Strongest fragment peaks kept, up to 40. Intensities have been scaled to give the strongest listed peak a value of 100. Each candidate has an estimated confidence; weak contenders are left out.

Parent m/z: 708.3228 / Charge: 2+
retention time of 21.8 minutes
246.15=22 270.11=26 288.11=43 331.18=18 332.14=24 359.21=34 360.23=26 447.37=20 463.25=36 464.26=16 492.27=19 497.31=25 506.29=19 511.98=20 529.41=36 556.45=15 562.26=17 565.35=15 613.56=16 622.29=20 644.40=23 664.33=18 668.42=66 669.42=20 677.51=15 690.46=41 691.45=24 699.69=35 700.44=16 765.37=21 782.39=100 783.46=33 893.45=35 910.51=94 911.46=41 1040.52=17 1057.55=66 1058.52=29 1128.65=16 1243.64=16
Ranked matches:
  ATDAFQNGNHNAR | 0.99
PTMs: none; Formula: C57H86N22O21; Theoretical neutral mass: 1414.6338 Da; Share of listed intensity explained: 73%; Precursor neutral mass: 1414.631 Da
Fragment annotation: y7 at 782.39, y8 at 910.51, y9 at 1057.55, y6 at 668.42, b3 at 288.11, y8 M+1 at 911.46, y9 2+ at 529.41, y8-NH3 at 893.45, parent-H2O 2+ at 699.69, b4 at 359.21, y7 M+1 at 783.46, y9 M+1 at 1058.52, y3 at 360.23, b3-H2O at 270.11, y4 at 497.31, y2 at 246.15, y7-NH3 at 765.37, y6 M+1 at 669.42, y11 2+ at 622.29, b5 at 506.29, a4 at 331.18, y9-NH3 at 1040.52, y11 at 1243.64, y10 at 1128.65, y11-H2O 2+ at 613.56

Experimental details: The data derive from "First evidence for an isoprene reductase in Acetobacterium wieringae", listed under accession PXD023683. Sample conditions: organism: enrichment culture (Acetobacterium wieringae and Comamonas sp.); material: cells; medium: H2/bicarbonate minimal medium; treatment: isoprene; time: 10 days. Protease used: trypsin. Acquisition details: instrument Orbitrap Fusion Lumos, fragmentation HCD. Low-resolution MS/MS; allow 0.5 m/z on fragment masses.